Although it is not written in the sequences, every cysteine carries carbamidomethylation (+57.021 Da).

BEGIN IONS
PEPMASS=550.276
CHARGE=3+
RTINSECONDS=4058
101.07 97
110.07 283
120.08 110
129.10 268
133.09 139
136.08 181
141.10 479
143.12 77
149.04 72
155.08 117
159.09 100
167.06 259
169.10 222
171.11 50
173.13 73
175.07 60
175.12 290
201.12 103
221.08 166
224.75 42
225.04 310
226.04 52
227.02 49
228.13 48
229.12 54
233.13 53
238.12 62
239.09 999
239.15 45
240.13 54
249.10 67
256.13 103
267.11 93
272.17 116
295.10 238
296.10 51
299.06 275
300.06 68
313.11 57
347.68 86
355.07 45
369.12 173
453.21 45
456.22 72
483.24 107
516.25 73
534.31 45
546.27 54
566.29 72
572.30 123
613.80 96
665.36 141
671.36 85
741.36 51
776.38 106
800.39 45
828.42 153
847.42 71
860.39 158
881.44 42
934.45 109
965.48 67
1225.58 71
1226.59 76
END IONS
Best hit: PAPGTPYHYVIYDR [0.99]
Formula: C78H109N19O21
Matched intensity: 30%
Source protein: Uncharacterized protein (CHLRE_12g495250v5, A0A2K3D212)
Protein positions: 164-177
What each peak is: imm H at 110.07, imm Y at 136.08, a(2)+ at 141.10, b(2)+ at 169.10, y(1)+ at 175.12, internal-PGT-H2O at 238.12, internal-PGT at 256.13, y(3)+ at 453.21, y(7)++ at 483.24, y(4)+ at 566.29, y(5)+ at 665.36, y(13)++ at 776.38, y(6)+ at 828.42, y(7)+ at 965.48, y(9)+ at 1225.58, y(9)+ 13C at 1226.59

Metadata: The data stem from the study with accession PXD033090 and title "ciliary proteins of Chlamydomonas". Sample origin: Chlamydomonas reinhardtii. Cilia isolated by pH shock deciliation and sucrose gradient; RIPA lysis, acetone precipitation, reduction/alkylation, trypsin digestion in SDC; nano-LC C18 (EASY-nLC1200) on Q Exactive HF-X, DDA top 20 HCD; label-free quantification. The sample: strain: 21gr (CC-1690, mt+); genotype: wild type; material: cilia. Digestion: trypsin. For these spectra the fragmentation method was HCD.